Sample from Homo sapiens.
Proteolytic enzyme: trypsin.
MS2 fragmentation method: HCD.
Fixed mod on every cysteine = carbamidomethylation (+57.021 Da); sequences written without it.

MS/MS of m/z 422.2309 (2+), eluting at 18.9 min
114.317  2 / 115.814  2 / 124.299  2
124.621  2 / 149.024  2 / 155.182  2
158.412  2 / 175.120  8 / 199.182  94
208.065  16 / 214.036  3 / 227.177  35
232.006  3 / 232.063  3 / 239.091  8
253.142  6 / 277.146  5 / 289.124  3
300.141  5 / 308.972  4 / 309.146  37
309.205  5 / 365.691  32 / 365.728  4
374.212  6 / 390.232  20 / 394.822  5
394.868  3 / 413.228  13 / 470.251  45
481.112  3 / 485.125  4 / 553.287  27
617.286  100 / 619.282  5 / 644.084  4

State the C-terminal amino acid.
Arginine, written R.

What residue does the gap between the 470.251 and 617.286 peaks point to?
The peaks are 147.035 apart, matching methionine (M) with oxidation with residue mass 147.035.

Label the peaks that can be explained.
  175.120 y1
  413.228 y3
  470.251 y4
  617.286 y5
  309.146 y5^2
  365.691 y6^2
  227.177 b2
  374.212 b3
  553.287 y5-64
  277.146 y5-64^2
  300.141 y5-18^2
  199.182 a2
  390.232 p-64^2

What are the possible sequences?
LIM(ox)GTHR (0.98)